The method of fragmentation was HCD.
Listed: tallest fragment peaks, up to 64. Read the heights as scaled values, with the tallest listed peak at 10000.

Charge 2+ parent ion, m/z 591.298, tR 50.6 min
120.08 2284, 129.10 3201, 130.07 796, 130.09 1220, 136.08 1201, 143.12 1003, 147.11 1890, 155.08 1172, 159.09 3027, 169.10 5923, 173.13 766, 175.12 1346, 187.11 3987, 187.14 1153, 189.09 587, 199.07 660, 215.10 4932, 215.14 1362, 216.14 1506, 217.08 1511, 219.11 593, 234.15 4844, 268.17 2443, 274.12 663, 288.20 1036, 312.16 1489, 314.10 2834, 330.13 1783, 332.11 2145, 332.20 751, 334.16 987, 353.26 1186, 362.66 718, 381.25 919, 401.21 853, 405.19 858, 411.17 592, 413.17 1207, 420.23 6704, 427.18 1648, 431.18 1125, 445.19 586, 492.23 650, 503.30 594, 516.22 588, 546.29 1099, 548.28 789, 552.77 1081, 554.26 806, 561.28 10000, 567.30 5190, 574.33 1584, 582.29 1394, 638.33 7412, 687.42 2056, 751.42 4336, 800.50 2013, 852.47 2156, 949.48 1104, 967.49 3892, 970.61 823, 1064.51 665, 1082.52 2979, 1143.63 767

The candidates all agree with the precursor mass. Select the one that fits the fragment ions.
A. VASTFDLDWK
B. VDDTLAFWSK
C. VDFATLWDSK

B, peptide VDDTLAFWSK. Totals of matched b and y ions: 2 for A, 12 for B and 5 for C.

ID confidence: near certain
Assignments: 147.11 is y_1; 234.15 is y_2; 420.23 is y_3; 567.30 is y_4; 638.33 is y_5; 751.42 is y_6; 852.47 is y_7; 967.49 is y_8; 1082.52 is y_9; 215.10 is b_2; 330.13 is b_3; 431.18 is b_4; 129.10 is y_1-18; 130.09 is y_1-17; 216.14 is y_2-18; 949.48 is y_8-18; 1064.51 is y_9-18; 413.17 is b_4-18; 187.11 is a_2; 582.29 is precursor-18^2; 187.14 is int. TL-28; 189.09 is int. DT-28; 199.07 is int. DT-18; 215.14 is int. TL; 217.08 is int. DT; 219.11 is int. AF; 274.12 is int. WS; 314.10 is int. DDT-18; 332.11 is int. DDT; 332.20 is int. LAF; 334.16 is int. FW; 401.21 is int. DTLA; 405.19 is int. AFW; 445.19 is int. DDTL; 492.23 is int. AFWS; 120.08 is imm F; 159.09 is imm W